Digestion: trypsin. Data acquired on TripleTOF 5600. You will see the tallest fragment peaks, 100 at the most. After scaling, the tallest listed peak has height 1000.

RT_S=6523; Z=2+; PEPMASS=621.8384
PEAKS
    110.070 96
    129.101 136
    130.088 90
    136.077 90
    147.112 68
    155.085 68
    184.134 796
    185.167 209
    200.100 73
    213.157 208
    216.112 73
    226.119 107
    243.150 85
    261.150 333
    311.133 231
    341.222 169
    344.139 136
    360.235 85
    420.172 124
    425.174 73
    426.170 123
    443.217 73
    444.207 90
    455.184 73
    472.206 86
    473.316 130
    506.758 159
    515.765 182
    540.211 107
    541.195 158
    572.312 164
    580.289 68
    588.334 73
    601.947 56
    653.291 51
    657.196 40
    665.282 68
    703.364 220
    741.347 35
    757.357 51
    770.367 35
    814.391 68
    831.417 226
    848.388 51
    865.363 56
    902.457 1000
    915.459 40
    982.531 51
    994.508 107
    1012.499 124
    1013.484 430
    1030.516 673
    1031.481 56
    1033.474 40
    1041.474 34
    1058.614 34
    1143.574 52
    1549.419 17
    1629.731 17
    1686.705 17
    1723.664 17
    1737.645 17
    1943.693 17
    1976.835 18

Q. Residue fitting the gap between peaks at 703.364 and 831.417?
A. Observed 128.053, residue mass 128.059, matched to glutamine (Q).

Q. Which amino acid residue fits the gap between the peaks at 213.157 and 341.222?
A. A gap of 128.065 fits glutamine (Q), residue mass 128.059.

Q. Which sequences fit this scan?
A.
1. VLQAQDDLVNK 0.99

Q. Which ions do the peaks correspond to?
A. 147.11 is y1, 473.32 is y4, 588.33 is y5, 703.36 is y6, 831.42 is y7, 902.46 is y8, 1030.52 is y9, 515.77 is y9^2+, 572.31 is y10^2+, 213.16 is b2, 341.22 is b3, 770.37 is b7, 982.53 is b9, 129.10 is y1-H2O, 130.09 is y1-NH3, 814.39 is y7-NH3, 443.22 is y8-NH3^2+, 1012.50 is y9-H2O, 1013.48 is y9-NH3, 506.76 is y9-H2O^2+, 185.17 is a2, 472.21 is int(QDDL)

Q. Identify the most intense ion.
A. Peak m/z 902.457 -> y8: the last 8 residues (AQDDLVNK), charge 1+.

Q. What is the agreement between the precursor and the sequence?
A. The error is +0.5 ppm relative to the theoretical m/z of 621.8381.

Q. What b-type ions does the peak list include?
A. b2, b3, b7 and b9.